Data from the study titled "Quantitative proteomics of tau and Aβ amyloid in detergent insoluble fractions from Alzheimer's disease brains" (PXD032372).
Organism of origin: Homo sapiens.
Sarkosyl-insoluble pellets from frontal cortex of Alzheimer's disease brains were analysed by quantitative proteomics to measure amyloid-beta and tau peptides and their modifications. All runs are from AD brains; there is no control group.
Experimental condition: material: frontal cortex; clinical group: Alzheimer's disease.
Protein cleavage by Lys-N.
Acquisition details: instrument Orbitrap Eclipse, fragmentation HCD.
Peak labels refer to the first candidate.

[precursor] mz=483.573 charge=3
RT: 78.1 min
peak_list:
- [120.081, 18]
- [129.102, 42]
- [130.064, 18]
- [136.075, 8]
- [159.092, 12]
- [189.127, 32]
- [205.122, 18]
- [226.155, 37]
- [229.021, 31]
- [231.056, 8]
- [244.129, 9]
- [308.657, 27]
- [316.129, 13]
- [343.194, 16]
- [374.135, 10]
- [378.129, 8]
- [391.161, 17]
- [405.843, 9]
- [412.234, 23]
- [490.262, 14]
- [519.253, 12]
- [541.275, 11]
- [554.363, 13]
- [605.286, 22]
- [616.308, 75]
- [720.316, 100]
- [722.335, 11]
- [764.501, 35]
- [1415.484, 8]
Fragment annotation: 391.16 y3+ +WEG; 519.25 y4+ +K; 616.31 y5+ +P; 308.66 y5++; 244.13 b2+ +KD; 343.19 b3+ +V; 490.26 b4+ +F; 605.29 b5+ +D; 720.32 b6+ +D; 226.16 PK internal; 316.13 WE internal; 378.13 FDD internal; 412.23 PKW internal; 541.28 PKWE internal; 120.08 Imm-F; 159.09 Imm-W
Rank 1: KDVFDDIPKWEG
Conf.: almost certain, 99%
Modifications: none | Molecular formula: C67H97N15O21 | Calculated monoisotopic mass: 1447.6983 Da | Explained intensity: 63% | Bonds covered: 8 of 11 | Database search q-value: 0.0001 | Species: Homo sapiens | Order not fixed by the main ion series: K1-D2, W10-G12